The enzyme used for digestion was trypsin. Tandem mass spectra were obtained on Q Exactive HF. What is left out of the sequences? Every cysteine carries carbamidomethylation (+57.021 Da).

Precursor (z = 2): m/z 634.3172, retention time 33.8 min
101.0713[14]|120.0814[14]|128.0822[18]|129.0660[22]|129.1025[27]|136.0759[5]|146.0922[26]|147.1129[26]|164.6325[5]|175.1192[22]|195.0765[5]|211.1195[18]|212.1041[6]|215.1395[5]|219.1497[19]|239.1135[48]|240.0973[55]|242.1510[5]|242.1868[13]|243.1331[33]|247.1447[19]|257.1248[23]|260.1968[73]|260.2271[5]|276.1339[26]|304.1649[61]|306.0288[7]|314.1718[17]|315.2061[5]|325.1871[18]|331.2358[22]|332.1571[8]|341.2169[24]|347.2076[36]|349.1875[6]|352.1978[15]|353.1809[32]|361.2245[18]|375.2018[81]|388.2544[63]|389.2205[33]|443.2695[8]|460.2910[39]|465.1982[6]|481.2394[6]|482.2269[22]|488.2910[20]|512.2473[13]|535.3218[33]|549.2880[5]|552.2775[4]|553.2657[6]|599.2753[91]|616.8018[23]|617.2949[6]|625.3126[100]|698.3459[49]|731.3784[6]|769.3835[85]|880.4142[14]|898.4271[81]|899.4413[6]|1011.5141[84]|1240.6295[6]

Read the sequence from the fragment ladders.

The precursor's neutral mass is 1266.620 Da, given m/z 634.3172 and charge 2+.

y ions in order from the C-terminus, measured from water plus a proton (19.018):
y1 175.1192: +156.1014 = R
y3 349.1875: +174.0683 = a mass that would fit S + S
y4 512.2473: +163.0598 = Y
y5 599.2753: +87.0280 = S
y6 698.3459: +99.0706 = V
y7 769.3835: +71.0376 = A
y8 898.4271: +129.0436 = E
y9 1011.5141: +113.0870 = L/I
Taking the last y ion from MH+ leaves 256.11 = a mass that would fit Q + Q

Putting the steps together: [gap 256.11]LEAVSY[gap 174.0683]R. This is not a full sequence. L stands for leucine or isoleucine, which have the same mass.

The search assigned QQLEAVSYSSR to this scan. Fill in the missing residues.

256.11 Da is QQ, whose residues add up to 256.117.
174.0683 Da is SS, whose residues add up to 174.064.
Total: 1266.620 Da calculated, 1266.620 Da from the precursor.

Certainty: very high
Marked peaks: 101.0713 a1; 136.0759 immonium Y; 175.1192 y1; 215.1395 internal-LE-CO; 239.1135 b2-H2O; 240.0973 b2-NH3; 242.1510 internal-QL; 243.1331 internal-LE; 257.1248 b2; 314.1718 internal-LEA; 332.1571 y3-NH3; 349.1875 y3; 352.1978 b3-H2O; 353.1809 b3-NH3; 481.2394 b4-H2O; 482.2269 b4-NH3; 512.2473 y4; 552.2775 b5-H2O; 553.2657 b5-NH3; 599.2753 y5; 625.3126 prec-H2O^2+; 698.3459 y6; 769.3835 y7; 880.4142 y8-H2O; 898.4271 y8; 1011.5141 y9